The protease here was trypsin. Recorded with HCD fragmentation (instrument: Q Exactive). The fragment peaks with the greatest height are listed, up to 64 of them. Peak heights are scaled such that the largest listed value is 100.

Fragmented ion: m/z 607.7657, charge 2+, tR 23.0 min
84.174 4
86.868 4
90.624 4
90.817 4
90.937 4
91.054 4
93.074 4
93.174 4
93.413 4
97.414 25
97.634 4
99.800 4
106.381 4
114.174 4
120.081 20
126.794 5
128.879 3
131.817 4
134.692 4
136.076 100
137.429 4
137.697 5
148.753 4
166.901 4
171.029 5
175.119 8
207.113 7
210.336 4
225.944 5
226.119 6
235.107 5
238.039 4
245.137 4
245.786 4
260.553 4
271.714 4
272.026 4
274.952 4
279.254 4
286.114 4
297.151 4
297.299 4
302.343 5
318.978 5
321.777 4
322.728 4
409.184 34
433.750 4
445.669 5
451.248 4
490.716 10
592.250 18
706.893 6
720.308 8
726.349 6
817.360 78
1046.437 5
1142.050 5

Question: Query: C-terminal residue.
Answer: R, that is, arginine.

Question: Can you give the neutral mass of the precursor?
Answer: Take the m/z, subtract 1.00728, multiply what remains by 2, and you get 1213.517 Da.

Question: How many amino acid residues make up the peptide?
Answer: Number of residues: 9.

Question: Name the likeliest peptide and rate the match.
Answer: FSYPQQC[Carbamidomethyl]ER (confidence 99%)

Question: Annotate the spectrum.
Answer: y1 175.12; y4 592.25; y5 720.31; y6 817.36; y6++ 409.18; y7++ 490.72; b2 235.11; a2 207.11; internal PQ 226.12; immonium F 120.08; immonium Y 136.08

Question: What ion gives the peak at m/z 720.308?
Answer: m/z 720.308 represents y5, namely the last 5 residues (QQCER), charge 1+.